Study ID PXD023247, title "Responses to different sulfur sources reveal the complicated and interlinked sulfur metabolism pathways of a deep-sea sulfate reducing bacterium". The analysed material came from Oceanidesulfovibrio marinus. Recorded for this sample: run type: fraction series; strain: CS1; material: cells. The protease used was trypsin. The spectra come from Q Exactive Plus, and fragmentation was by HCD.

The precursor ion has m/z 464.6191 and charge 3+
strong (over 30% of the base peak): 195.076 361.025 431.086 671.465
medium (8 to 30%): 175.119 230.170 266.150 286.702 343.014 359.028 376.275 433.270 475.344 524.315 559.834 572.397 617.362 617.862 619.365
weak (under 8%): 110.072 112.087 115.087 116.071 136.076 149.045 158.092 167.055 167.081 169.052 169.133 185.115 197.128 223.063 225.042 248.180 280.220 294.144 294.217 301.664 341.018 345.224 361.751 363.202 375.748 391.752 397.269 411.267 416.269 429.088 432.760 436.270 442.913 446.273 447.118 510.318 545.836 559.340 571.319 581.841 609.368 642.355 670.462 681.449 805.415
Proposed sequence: [TMT6plex]-K[TMT6plex]YAPEAVR
P(correct): 90%
Lower-ranked matches: n/a
Formula: C58[13C]8H108N14[15N]2O16
Calculated mass: 1390.8338 Da
Share of listed intensity explained: 17%
Cleavages seen: 6 of 7
From protein: Glycerol dehydrogenase (DQK91_18100, A0A6P1ZBV2)
Position in protein: 211-218
Measured neutral mass: 1390.835 Da
Residues the ladder does not order: P4-E5
Peak identities:
| m/z | ion |
|---|---|
| 175.119 | y(1) |
| 559.834 | b(6) 2+ |
| 524.315 | b(5) 2+ |
| 230.170 | cleaved tag |
| 411.267 | b(3) 2+ |
| 571.319 | y(5) |
| 345.224 | y(3) |
| 158.092 | y(1)-NH3 |
| 294.217 | b(1) 2+ |
| 375.748 | b(2) 2+ |
| 609.368 | b(7) 2+ |
| 112.087 | immonium R-NH3 |
| 805.415 | y(7) |
| 136.076 | immonium Y |
| 642.355 | y(6) |